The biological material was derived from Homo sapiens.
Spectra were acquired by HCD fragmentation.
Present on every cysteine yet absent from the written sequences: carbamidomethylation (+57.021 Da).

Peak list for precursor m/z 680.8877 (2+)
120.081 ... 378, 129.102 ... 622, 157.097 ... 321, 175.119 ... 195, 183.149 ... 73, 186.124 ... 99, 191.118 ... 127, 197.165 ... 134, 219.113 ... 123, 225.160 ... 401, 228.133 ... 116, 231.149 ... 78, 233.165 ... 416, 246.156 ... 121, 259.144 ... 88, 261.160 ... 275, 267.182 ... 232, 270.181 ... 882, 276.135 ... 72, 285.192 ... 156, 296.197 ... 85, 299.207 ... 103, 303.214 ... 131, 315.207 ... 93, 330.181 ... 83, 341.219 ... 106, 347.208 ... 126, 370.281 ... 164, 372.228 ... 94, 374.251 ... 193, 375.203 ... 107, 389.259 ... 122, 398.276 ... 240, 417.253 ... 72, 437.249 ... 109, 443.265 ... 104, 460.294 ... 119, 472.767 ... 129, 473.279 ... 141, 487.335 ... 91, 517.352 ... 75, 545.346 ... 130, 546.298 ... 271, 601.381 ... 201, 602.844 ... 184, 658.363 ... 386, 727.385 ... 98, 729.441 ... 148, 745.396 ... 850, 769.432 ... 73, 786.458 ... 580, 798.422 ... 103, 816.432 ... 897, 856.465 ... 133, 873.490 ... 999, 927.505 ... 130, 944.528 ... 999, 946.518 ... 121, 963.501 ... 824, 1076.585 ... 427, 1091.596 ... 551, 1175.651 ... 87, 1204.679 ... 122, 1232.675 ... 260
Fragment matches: 175.12 (y1); 246.16 (y2); 473.28 (y4); 658.36 (y6); 745.40 (y7); 816.43 (y8); 963.50 (y9); 1076.59 (y10); 1175.65 (y11); 1232.68 (y12); 186.12 (b2); 285.19 (b3); 398.28 (b4); 545.35 (b5); 727.39 (y7-H2O); 798.42 (y8-H2O); 267.18 (b3-H2O); 370.28 (a4); 517.35 (a5); 270.18 (internal-GVL); 120.08 (immonium F)
Assignment: KGVLFASGQNLAR [99%]
Mods: none; Formula: C60H101N19O17; Monoisotopic mass: 1359.7623 Da; Mass error: -1.1 ppm; Backbone bonds with an ion: 10 of 12; Species: Homo sapiens; Order not fixed by the main ion series: G8-Q9, N10-L11